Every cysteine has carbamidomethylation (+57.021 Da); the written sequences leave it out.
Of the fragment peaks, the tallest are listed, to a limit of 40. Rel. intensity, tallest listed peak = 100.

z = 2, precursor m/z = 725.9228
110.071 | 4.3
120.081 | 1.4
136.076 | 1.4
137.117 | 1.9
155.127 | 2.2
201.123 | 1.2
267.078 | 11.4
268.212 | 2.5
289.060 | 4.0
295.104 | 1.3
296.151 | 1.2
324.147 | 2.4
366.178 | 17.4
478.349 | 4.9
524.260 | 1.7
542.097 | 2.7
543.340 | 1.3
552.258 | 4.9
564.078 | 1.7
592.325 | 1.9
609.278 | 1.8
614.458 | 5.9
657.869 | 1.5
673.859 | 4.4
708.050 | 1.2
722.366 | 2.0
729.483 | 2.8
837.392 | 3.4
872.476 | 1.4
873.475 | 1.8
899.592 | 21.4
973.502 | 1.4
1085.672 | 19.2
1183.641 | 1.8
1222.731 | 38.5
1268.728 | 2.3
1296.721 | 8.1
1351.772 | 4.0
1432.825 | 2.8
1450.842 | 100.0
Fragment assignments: y1 +K[+8.0142] at 155.127, y2 +L at 268.212, y4 +PL at 478.349, y5 +K[+8.0142] at 614.458, y6 +D at 729.483, y8 +GL at 899.592, y9 +W at 1085.672, y9^2 at 543.340, y10 +H at 1222.731, y11 +E at 1351.772, b3 +VEH at 366.178, b4 +W at 552.258, b5 +G at 609.278, b6 +L at 722.366, b7 +D at 837.392, b8 +K[+8.0142] at 973.502, b10 +PL at 1183.641, b10^2 at 592.325, b11 +L at 1296.721, y1-H2O at 137.117, a2 at 201.123, a4 at 524.260, a11 at 1268.728, precursor at 1450.842, int. HW-CO at 296.151, int. HW at 324.147, imm(H) at 110.071
What it could be: {"VEHWGLDK[+8.0142]PLLK[+8.0142]": "99%"}
Calculated monoisotopic mass: 1449.8315 Da | Precursor error: -0.3 ppm | Bond coverage: 10 of 11 | Source protein: HLA class II histocompatibility antigen, DQ alpha 1 chain (HLA-DQA1, P01909) | Protein positions: 190-201 | Species: Homo sapiens

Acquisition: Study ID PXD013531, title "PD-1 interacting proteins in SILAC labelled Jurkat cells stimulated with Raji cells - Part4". The sample originates from Homo sapiens. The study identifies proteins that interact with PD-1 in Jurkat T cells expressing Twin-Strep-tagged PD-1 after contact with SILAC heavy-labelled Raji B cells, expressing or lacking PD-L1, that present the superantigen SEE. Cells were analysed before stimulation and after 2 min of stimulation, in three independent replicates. Conditions of this sample: strain: Jurkat T cells with heavy-labelled Raji B cells; material: PD-1-OST affinity-purified complexes from cell lysate; extract: Strep-Tactin affinity purification. Protease for the digest: trypsin. Run on Orbitrap Fusion Lumos. Note that fragments of known charge are reported as if singly charged.